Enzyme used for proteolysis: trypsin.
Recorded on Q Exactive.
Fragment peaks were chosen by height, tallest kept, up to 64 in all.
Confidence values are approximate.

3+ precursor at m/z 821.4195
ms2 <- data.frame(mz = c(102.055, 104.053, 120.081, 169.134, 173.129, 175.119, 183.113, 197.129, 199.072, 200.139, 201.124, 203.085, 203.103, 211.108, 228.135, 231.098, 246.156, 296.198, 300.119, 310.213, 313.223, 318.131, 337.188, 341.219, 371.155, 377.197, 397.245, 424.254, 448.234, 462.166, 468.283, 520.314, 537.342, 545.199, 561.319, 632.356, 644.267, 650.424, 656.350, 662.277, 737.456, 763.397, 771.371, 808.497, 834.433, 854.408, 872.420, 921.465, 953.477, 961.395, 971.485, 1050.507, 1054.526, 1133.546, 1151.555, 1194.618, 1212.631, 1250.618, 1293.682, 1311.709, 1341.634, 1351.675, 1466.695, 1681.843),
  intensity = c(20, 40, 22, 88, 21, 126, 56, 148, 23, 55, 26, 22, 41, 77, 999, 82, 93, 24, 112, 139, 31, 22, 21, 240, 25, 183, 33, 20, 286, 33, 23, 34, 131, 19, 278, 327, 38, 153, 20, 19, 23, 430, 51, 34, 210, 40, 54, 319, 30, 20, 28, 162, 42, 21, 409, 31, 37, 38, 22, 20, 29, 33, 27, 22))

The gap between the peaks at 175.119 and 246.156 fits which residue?
The observed gap, 71.037, agrees with the residue mass of alanine (A), 71.037.

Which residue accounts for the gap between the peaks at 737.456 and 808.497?
The distance between the peaks is 71.041, which fits the residue mass of alanine (A), 71.037.

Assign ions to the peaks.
{"102.055": "immonium E", "104.053": "immonium M", "169.134": "internal PV-CO", "173.129": "internal IS-CO", "175.119": "y1", "183.113": "internal IS-H2O", "197.129": "internal PV", "200.139": "a2", "201.124": "internal IS", "203.085": "internal AM", "203.103": "internal TE-CO", "211.108": "b2-NH3", "228.135": "b2", "231.098": "internal TE", "246.156": "y2", "300.119": "internal TES-H2O", "310.213": "internal IPV", "313.223": "a3", "318.131": "internal TES", "341.219": "b3", "377.197": "y3", "397.245": "internal PVIS", "424.254": "internal NIPV", "448.234": "y4", "468.283": "internal PVISA", "520.314": "b5-NH3", "537.342": "b5", "561.319": "y5", "632.356": "y6", "650.424": "b6", "737.456": "b7", "763.397": "y7", "808.497": "b8", "834.433": "y8", "921.465": "y9", "1050.507": "y10", "1133.546": "y11-H2O", "1151.555": "y11", "1194.618": "b12-H2O", "1212.631": "b12", "1250.618": "y12", "1293.682": "b13-H2O", "1311.709": "b13", "1351.675": "y13", "1466.695": "y14", "1681.843": "b17-H2O"}

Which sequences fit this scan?
LNIPVISAGMDTVTESAMAIAMAR
ID confidence: 99%

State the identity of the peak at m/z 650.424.
The signal at m/z 650.424 is annotated b6: the first 6 residues (LNIPVI), charge 1+.

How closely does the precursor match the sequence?
Taking 821.4199 as the calculated m/z, the error equals -0.5 ppm.

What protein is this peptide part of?
Inosine-5'-monophosphate dehydrogenase (guaB, P21879), residues 42 to 65.